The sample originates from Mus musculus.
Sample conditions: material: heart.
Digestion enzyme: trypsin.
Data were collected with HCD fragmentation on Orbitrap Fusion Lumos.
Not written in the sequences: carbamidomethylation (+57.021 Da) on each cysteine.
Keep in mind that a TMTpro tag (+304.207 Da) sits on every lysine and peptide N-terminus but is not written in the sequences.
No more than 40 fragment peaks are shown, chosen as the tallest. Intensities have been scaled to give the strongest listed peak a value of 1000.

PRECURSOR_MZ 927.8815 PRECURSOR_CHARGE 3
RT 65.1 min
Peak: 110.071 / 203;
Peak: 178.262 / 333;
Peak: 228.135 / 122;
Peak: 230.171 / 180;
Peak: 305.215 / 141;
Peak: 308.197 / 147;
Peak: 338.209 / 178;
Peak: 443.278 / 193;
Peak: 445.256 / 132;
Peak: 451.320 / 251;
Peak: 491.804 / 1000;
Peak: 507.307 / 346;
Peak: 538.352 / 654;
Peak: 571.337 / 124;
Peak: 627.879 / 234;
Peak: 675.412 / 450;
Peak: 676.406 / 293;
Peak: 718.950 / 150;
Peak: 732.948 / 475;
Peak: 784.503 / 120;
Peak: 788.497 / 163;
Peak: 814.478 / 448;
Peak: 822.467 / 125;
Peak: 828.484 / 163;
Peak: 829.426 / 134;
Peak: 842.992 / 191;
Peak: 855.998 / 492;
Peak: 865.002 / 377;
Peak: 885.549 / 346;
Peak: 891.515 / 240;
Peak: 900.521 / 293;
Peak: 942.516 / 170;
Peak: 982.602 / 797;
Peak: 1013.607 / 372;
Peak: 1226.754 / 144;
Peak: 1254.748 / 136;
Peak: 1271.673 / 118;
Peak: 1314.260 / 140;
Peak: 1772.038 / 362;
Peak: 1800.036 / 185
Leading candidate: QLVRPDQLPIYTAPPLHSK
ID confidence: firm
Elemental formula: C116[13C]14H211N29[15N]4O33
Bond coverage: 13 of 18
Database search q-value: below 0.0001
Protein match: MICOS complex subunit Mic27 (Apool, Q78IK4)
Residues: 34-52
Order taken from the database: Q1-D6
Identified fragments: y1 at 451.320, y2 at 538.352, y3 at 675.412, y3^2 at 338.209, y4 at 788.497, y5 at 885.549, y5^2 at 443.278, y6 at 982.602, y6^2 at 491.804, b6 at 1013.607, b6^2 at 507.307, b7^2 at 571.337, b8 at 1254.748, b8^2 at 627.879, b9^2 at 676.406, b10^2 at 732.948, b11^2 at 814.478, b12^2 at 865.002, b13 at 1800.036, b13^2 at 900.521, b4-NH3 at 784.503, b12-H2O^2 at 855.998, b13-H2O^2 at 891.515, a8 at 1226.754, a13 at 1772.038, internal PPL at 308.197, internal PPLH at 445.256, imm(H) at 110.071, intact tag at 305.215